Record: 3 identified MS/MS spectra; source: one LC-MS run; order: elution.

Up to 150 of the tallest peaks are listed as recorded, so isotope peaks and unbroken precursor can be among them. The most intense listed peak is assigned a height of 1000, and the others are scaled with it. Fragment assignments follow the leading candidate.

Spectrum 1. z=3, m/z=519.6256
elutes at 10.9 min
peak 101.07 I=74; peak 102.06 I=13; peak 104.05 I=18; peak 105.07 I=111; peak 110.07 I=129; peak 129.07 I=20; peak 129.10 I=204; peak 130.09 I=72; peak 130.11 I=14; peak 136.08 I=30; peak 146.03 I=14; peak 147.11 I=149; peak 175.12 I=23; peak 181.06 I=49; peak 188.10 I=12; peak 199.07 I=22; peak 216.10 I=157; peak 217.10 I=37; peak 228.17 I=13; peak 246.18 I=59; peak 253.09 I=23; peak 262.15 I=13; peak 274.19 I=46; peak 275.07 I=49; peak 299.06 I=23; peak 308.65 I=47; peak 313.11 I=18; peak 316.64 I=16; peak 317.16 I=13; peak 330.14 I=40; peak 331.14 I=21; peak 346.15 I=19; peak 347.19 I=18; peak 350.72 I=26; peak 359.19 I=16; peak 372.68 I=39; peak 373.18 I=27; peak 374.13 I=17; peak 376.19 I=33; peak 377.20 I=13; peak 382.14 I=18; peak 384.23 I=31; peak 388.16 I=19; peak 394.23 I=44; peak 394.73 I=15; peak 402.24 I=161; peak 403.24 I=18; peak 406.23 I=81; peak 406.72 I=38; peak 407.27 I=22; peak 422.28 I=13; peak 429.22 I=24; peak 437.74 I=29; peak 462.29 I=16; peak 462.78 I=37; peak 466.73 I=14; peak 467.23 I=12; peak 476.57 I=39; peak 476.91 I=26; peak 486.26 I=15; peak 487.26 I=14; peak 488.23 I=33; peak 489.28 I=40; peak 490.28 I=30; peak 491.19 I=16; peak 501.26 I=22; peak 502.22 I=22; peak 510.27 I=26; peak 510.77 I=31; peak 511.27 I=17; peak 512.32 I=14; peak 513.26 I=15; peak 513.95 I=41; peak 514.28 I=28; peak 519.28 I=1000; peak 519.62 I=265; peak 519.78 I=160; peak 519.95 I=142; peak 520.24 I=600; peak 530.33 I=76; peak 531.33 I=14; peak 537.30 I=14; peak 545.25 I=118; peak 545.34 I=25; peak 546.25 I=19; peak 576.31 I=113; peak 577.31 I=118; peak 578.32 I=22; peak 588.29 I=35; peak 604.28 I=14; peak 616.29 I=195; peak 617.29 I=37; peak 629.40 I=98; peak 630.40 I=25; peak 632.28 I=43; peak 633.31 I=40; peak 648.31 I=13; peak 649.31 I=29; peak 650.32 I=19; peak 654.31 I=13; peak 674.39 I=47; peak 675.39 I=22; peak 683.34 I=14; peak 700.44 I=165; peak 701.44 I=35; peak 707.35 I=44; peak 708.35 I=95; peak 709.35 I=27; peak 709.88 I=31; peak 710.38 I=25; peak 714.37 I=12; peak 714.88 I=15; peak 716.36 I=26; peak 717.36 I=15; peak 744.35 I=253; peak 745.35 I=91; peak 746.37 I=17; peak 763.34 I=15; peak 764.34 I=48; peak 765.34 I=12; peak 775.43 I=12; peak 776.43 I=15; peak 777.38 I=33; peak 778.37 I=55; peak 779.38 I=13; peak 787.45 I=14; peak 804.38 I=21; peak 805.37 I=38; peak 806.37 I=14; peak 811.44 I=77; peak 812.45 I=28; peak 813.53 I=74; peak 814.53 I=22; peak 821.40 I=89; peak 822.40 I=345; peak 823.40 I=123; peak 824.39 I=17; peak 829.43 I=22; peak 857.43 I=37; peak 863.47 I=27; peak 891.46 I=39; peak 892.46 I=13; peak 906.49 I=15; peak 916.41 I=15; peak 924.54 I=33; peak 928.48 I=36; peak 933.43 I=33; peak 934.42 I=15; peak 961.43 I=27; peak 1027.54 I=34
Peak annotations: 147.11 y1+, 402.24 y4+, 530.33 y5+, 629.40 y6+, 700.44 y7+, 350.72 y7++, 813.53 y8+, 359.19 b3+, 488.23 b4+, 545.25 b5+, 616.29 b6+, 308.65 b6++, 744.35 b7+, 372.68 b7++, 857.43 b8+, 429.22 b8++, 928.48 b9+, 1027.54 b10+, 129.10 y1-H2O+, 130.09 y1-NH3+, 384.23 y4-H2O+, 512.32 y5-H2O+, 462.29 y9-H2O++, 462.78 y9-NH3++, 588.29 a6+, 716.36 a7+, 829.43 a8+, 513.95 prec-NH3+++, 101.07 Imm-Q, 102.06 Imm-E, 104.05 Imm-M, 130.11 y1-H2O+ M+1, 373.18 b7++ M+1, 403.24 y4+ M+1, 514.28 prec-NH3+++ M+1, 531.33 y5+ M+1, 546.25 b5+ M+1, 617.29 b6+ M+1, 630.40 y6+ M+1, 701.44 y7+ M+1, 717.36 a7+ M+1, 745.35 b7+ M+1, 814.53 y8+ M+1
Best hit: RMAEGAQLAVKPSAK [firm]
Formula: C66H117N21O20S; Precursor error: +2.9 ppm; Intensity explained: 30%; Cleavages seen: 10 of 14; Observed mass: 1555.855 Da
Further peaks fit a co-eluting peptide: SQNMSLNSR, 2+, precursor 518.75. Ions: 175.12 y1+, 216.10 b2+, 262.15 y2+, 330.14 b3+, 376.19 y3+, 576.31 y5+, 707.35 y6+, 821.40 y7+

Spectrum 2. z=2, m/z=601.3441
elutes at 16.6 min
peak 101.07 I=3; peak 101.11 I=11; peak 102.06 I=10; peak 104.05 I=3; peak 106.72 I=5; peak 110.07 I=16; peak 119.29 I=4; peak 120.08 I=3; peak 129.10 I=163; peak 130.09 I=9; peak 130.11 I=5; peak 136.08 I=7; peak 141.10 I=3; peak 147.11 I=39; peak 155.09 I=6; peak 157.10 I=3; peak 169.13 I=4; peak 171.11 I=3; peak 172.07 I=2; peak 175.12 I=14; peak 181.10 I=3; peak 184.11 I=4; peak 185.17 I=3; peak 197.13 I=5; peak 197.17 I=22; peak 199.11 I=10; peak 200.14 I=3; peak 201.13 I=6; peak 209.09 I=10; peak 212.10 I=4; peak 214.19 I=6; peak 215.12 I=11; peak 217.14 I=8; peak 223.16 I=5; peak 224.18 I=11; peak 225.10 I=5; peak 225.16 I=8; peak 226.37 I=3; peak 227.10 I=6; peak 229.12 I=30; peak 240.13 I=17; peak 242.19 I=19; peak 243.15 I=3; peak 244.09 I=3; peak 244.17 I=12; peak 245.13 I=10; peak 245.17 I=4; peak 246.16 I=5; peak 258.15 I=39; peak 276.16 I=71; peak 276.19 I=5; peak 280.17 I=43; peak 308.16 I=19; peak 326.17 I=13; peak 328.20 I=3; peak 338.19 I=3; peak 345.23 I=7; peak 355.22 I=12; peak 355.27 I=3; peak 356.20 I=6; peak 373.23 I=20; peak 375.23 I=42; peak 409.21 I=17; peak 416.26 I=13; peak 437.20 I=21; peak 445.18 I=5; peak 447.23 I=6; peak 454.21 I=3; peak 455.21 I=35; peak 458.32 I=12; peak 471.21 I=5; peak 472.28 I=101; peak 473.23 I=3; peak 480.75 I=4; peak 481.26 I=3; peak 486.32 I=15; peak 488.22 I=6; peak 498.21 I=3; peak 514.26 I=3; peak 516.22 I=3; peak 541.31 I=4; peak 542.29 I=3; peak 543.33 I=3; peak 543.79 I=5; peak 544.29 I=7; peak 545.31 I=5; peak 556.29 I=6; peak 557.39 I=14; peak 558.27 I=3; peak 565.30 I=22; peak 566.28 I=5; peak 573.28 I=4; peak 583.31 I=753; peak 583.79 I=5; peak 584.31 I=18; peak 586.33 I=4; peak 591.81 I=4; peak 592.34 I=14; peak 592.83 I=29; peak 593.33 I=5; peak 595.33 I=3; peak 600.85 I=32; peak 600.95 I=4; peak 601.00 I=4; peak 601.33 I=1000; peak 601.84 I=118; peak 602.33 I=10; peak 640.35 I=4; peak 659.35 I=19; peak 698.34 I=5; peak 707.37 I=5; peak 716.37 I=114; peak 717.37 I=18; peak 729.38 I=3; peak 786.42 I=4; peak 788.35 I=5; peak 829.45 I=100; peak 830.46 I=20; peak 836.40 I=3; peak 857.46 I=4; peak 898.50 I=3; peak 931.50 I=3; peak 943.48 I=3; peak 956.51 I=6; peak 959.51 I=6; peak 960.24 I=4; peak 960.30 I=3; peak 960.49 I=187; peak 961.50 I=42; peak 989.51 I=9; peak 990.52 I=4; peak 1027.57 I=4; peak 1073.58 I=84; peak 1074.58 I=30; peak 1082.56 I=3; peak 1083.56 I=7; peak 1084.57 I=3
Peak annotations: 175.12 y1+, 246.16 y2+, 416.26 y4+, 545.31 y5+, 659.35 y6+, 716.37 y7+, 829.45 y8+, 960.49 y9+, 480.75 y9++, 1073.58 y10+, 242.19 b2+, 373.23 b3+, 486.32 b4+, 543.33 b5+, 786.42 b7+, 857.46 b8+, 328.20 y3-NH3+, 224.18 b2-H2O+, 225.16 b2-NH3+, 355.22 b3-H2O+, 356.20 b3-NH3+, 640.35 b6-NH3+, 101.11 a1+, 214.19 a2+, 458.32 a4+, 592.34 prec-H2O++, 592.83 prec-NH3++, 102.06 Imm-E, 104.05 Imm-M, 593.33 prec-NH3++ M+1, 717.37 y7+ M+1, 830.46 y8+ M+1, 961.50 y9+ M+1, 1074.58 y10+ M+1
Best hit: KLMLGNEAVAR [firm]
Formula: C51H92N16O15S; Precursor error: +7.3 ppm; Intensity explained: 22%; Cleavages seen: 10 of 10; Observed mass: 1200.674 Da

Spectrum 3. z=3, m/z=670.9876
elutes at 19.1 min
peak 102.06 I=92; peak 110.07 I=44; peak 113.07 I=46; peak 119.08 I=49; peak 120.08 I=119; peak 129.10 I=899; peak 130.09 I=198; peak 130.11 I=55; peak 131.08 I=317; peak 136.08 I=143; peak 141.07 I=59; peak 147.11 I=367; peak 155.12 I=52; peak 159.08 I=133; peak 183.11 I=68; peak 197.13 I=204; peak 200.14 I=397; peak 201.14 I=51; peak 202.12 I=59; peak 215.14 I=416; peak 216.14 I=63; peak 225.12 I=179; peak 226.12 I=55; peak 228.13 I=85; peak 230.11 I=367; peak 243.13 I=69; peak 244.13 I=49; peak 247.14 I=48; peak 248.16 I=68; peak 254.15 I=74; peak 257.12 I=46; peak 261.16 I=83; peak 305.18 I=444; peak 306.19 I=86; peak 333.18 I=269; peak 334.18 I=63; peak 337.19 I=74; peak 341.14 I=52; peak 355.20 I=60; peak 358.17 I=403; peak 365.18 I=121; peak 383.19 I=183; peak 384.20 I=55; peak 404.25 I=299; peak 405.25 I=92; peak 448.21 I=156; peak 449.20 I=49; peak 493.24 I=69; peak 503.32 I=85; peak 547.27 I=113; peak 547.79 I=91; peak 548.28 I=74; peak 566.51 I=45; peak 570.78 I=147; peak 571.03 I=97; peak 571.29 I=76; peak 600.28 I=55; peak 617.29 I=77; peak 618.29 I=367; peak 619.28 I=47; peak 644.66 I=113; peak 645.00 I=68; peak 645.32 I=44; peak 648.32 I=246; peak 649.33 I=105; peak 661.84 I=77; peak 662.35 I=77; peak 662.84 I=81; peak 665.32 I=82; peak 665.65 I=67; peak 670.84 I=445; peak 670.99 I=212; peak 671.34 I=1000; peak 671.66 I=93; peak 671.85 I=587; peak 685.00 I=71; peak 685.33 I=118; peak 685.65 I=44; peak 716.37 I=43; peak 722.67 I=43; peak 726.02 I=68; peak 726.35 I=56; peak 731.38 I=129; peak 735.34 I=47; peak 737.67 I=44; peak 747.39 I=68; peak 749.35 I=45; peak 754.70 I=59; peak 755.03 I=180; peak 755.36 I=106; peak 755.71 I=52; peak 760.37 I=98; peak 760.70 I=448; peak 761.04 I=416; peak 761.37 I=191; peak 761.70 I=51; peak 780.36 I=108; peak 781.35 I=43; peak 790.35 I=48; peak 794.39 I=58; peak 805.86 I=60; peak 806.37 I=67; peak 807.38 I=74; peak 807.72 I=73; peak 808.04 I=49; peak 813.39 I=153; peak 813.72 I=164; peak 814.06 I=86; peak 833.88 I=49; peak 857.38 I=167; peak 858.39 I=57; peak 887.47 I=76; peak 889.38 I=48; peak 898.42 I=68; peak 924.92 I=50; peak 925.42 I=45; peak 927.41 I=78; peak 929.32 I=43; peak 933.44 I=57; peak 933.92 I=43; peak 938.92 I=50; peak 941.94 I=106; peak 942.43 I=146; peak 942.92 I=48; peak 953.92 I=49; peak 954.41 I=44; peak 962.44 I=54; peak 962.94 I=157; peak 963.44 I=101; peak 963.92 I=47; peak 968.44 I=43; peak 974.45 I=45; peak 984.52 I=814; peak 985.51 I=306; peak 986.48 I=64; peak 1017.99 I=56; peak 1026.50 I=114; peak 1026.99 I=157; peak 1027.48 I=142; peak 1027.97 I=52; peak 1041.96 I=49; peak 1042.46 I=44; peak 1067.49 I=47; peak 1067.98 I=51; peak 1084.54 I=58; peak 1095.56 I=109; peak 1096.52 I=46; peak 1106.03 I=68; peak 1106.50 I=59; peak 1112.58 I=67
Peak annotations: 147.11 y1+, 261.16 y2+, 131.08 y2++, 685.33 y5+, 857.38 y7+, 493.24 y8++, 1084.54 y9+, 898.42 y15++, 941.94 y16++, 617.29 b6+, 780.36 b7+, 927.41 b8+, 1026.50 b9+, 129.10 y1-H2O+, 130.09 y1-NH3+, 244.13 y2-NH3+, 968.44 y8-NH3+, 665.32 prec-NH3+++, 670.99 prec+++, 102.06 Imm-E, 120.08 Imm-F, 136.08 Imm-Y, 130.11 y1-H2O+ M+1, 665.65 prec-NH3+++ M+1, 858.39 y7+ M+1, 942.43 y16++ M+1
Best hit: KSESNAYFVKGDNFYNK [good]
Formula: C91H131N23O29; Precursor error: -3.6 ppm; Intensity explained: 20%; Cleavages seen: 10 of 16; Observed mass: 2009.941 Da

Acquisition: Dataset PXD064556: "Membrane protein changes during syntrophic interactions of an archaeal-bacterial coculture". Species in the dataset: Nitratidesulfovibrio vulgaris str. Hildenborough and Methanococcus maripaludis S2. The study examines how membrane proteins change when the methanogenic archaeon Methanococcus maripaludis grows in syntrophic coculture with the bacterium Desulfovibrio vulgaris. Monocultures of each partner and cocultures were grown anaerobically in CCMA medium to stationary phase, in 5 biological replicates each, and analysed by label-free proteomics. Sample details: treatment: monoculture; material: whole cells; medium: CCMA medium, anaerobic, 37 °C; time: stationary phase. Protease: trypsin. Note that the data were acquired on Orbitrap Exploris 480 with HCD fragmentation.